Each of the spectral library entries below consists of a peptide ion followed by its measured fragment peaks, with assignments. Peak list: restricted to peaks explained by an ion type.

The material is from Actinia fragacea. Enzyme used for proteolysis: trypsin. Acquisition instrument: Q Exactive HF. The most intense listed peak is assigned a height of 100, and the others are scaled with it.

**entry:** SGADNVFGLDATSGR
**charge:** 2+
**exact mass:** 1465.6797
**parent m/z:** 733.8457
m/z,Abundance (%),Annotation
120.080,36.79,F immonium
175.118,15.37,y1
216.097,12.72,b3
286.139,29.76,int. GLD
428.140,17.71,b5-NH3
491.255,20.29,y5
527.208,13.01,b6-NH3
606.281,16.54,y6
776.385,50.20,y8
923.452,100.00,y9
1022.521,14.07,y10
1136.563,12.79,y11
Posterior probability: 99%

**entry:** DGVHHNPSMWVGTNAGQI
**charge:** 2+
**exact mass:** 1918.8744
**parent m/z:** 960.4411
m/z,Abundance (%),Annotation
101.071,19.30,Q immonium
110.071,14.03,H immonium
129.065,9.90,int. AG
159.091,19.59,W immonium
186.087,55.22,int. NA
216.097,10.01,int. TN
242.149,34.11,y2-H2O
243.133,30.27,y2-NH3
257.123,17.32,int. AGQ
260.159,21.63,y2
273.118,14.43,int. GTN
287.134,10.11,int. TNA
300.154,11.04,y3-NH3
317.181,12.35,y3
344.155,36.28,int. GTNA
371.166,11.26,int. NAGQ
388.217,9.07,y4
409.179,20.45,b4
485.234,10.77,y5-NH3
518.243,14.71,a5
546.239,27.61,b5
581.244,26.73,b10^2
630.781,24.63,b11^2
643.303,12.23,y7-NH3
659.289,14.42,b12^2
660.281,100.00,b6
701.310,10.54,b13-NH3^2
757.824,12.90,b14-H2O^2
758.326,17.98,b14-NH3^2
759.394,11.09,y8
766.831,13.15,b14^2
767.339,20.98,b14^2 13C
793.845,12.56,b15-NH3^2
802.353,21.72,b15^2
802.856,30.74,b15^2 13C
822.357,10.59,b16-NH3^2
830.866,12.94,b16^2
844.360,13.01,b8
957.393,13.67,b9-H2O
975.406,56.25,b9
1133.485,15.14,a10
1161.484,64.26,b10
1232.552,12.90,a11
1260.555,82.23,b11
1317.568,13.26,b12
1400.609,10.68,b13-H2O
1603.684,8.93,b15
1660.713,10.48,b16
1661.724,12.39,b16 13C
Posterior probability: 99%

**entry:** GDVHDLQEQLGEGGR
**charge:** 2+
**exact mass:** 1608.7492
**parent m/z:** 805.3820
m/z,Abundance (%),Annotation
110.071,59.52,H immonium
175.118,6.86,y1
237.134,13.78,int. VH
244.092,7.24,int. GEG
253.092,24.33,int. HD
289.160,27.80,y3
352.159,14.57,int. DVH
366.175,7.74,int. HDL
381.186,26.44,a4
386.165,7.34,int. QEQ
409.181,29.25,b4
475.223,30.61,y5
524.207,51.53,b5
588.306,21.36,y6
609.292,7.33,a6
637.292,21.49,b6
660.813,11.52,y12-H2O^2
661.306,7.20,b12^2
669.820,87.80,y12^2
699.336,5.83,y7-NH3
710.844,6.31,y13-NH3^2
716.366,24.97,y7
719.354,49.14,y13^2
765.349,14.73,b7
796.374,12.72,prec-H2O^2
796.871,15.28,prec-NH3^2
828.374,9.84,y8-NH3
845.406,43.74,y8
894.390,8.81,b8
956.438,9.88,y9-NH3
973.465,55.56,y9
1022.446,8.91,b9
1086.548,69.58,y10
1135.528,8.04,b10
1184.553,7.28,y11-NH3
1201.575,100.00,y11
1321.591,7.12,b12
1338.634,16.30,y12
Posterior probability: 99%

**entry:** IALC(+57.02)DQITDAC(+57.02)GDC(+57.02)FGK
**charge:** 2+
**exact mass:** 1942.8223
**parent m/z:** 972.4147
m/z,Abundance (%),Annotation
101.071,4.30,Q immonium
120.080,2.96,F immonium
129.102,7.03,y1-H2O
130.086,3.41,y1-NH3
133.043,13.18,C(cam) immonium
147.112,5.92,y1
157.133,17.43,a2
185.128,51.27,b2
186.123,3.38,y2-H2O
204.134,18.49,y2
242.149,3.45,int. QI
244.092,5.32,int. DQ
246.126,4.86,int. LC(+57.02)-CO
274.120,15.87,int. LC(+57.02)
276.064,16.63,int. C(+57.02)D
298.211,19.09,b3
345.157,10.04,int. ALC(+57.02)
351.201,10.62,y3
357.175,5.57,int. DQI
389.147,15.83,int. LC(+57.02)D
404.122,26.88,int. C(+57.02)DQ
430.245,3.22,a4
458.240,5.18,b4
460.184,7.60,int. ALC(+57.02)D
511.231,26.81,y4
517.205,21.09,int. LC(+57.02)DQ
573.265,5.21,b5
626.256,7.81,y5
673.330,4.40,a6
683.274,22.57,y6
701.324,18.62,b6
814.408,5.37,b7
843.308,28.49,y7
914.346,36.23,y8
1029.372,34.45,y9
1112.410,4.69,y10-H2O
1130.419,100.00,y10
1243.500,31.45,y11
1354.531,12.51,y12-NH3
1371.562,9.00,y12
1486.587,24.90,y13
1646.616,12.55,y14
Posterior probability: 99%

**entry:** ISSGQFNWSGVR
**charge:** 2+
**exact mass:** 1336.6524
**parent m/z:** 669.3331
m/z,Abundance (%),Annotation
120.080,32.29,F immonium
173.127,42.20,a2
183.112,37.67,b2-H2O
331.207,38.18,y3
418.238,42.23,y4
604.313,36.22,y5
718.355,100.00,y6
865.423,96.92,y7
1050.505,60.70,y9
1137.530,94.32,y10
1224.564,89.60,y11
Posterior probability: 99%

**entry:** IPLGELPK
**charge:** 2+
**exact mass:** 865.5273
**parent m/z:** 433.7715
m/z,Abundance (%),Annotation
102.055,1.20,E immonium
129.102,7.33,y1-H2O
130.086,2.33,y1-NH3
143.117,7.59,int. LG-CO
147.112,7.20,y1
171.112,16.05,int. LG
183.148,42.92,a2
211.143,20.70,b2
226.154,7.05,y2-H2O
243.132,1.29,int. EL
244.164,40.55,y2
268.164,3.40,int. PLG
300.154,8.98,int. LGE
357.248,7.76,y3
368.218,1.01,y7-H2O^2
377.227,100.00,y7^2
397.206,15.28,int. PLGE
413.238,2.52,int. LGEL
482.294,6.70,a5
486.290,1.52,y4
492.279,2.04,b5-H2O
510.290,19.09,b5
543.311,52.54,y5
607.341,2.26,int. PLGELP
656.394,51.90,y6
735.437,1.35,y7-H2O
753.446,42.02,y7
Posterior probability: 99%